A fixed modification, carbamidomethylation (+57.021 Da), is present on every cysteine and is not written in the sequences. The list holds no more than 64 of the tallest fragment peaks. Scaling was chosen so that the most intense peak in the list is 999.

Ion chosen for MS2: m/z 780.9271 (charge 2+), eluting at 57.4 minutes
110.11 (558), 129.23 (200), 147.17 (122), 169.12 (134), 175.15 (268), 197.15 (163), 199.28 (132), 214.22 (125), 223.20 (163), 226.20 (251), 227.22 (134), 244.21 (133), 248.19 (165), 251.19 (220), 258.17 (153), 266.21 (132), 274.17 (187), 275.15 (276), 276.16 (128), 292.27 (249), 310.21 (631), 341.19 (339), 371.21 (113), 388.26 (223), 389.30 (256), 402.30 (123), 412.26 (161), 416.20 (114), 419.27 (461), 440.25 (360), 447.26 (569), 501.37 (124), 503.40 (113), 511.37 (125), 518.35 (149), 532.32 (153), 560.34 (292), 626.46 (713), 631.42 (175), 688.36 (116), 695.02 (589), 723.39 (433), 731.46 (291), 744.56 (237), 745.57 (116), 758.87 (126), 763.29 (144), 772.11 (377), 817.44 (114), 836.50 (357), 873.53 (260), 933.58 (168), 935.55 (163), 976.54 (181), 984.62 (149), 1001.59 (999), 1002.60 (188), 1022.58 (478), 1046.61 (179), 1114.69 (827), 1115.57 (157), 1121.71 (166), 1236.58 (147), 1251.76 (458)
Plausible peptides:
1. ATHHIQEIIELTR, probability 0.50
2. ATHHIQEIIEITR, probability 0.50
Leucine and isoleucine cannot be told apart here.
Precursor neutral mass: 1559.840 Da
Ion assignments (best match): 1001.59 y8 | 1114.69 y9 | 626.46 y10++ | 310.21 b3 | 695.02 y11++ | 447.26 b4 | 110.11 Imm-H | 419.27 a4 | 1251.76 y10 | 772.11 prec-H2O++ | 560.34 b5 | 175.15 y1 | 873.53 y7 | 389.30 y3 | 292.27 b3-H2O | 744.56 y6 | 1002.60 y8 isotope | 631.42 y5 | 1115.57 y9 isotope | 258.17 y2-H2O | 532.32 a5 | 984.62 y8-NH3 | 518.35 y4 | 276.16 y2 | 501.37 y8++ or y4-NH3 | 688.36 b6 | 817.44 b7

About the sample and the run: Sample details: organism: Salmonella enterica serovar Typhimurium; material: cells; medium: M9CA medium with glucose. The protease here was trypsin. Recorded on Orbitrap Fusion Lumos. Fragments were measured at unit resolution, so match them within 0.5 m/z.